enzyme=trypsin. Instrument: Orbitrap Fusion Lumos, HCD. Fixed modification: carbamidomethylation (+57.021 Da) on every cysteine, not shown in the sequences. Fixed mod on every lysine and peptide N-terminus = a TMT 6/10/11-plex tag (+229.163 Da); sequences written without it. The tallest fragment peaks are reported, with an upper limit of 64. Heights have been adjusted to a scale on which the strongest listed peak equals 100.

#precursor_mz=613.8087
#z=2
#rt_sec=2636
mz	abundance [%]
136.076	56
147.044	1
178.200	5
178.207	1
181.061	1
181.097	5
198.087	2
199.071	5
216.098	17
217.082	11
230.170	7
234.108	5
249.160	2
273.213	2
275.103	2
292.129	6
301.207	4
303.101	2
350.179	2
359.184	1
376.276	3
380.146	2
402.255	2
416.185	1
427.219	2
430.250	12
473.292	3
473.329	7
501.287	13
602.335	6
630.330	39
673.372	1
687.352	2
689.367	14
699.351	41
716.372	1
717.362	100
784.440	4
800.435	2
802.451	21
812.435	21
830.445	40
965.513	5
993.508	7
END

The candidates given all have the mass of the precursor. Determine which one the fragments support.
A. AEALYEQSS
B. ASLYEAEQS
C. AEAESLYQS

C, AEAESLYQS. The matched b and y ions number 3 for A, 3 for B and 8 for C.

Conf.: secure
Peaks accounted for: 136.076 is imm Y, 216.098 is y2-H2O, 217.082 is y2-NH3, 230.170 is whole tag, 234.108 is y2, 273.213 is a1, 292.129 is internal-YQ, 301.207 is b1, 380.146 is y3-NH3, 402.255 is a2, 430.250 is b2, 473.292 is a3, 501.287 is b3, 602.335 is a4, 630.330 is b4, 689.367 is a5, 699.351 is b5-H2O, 717.362 is b5, 802.451 is a6, 812.435 is b6-H2O, 830.445 is b6, 965.513 is a7, 993.508 is b7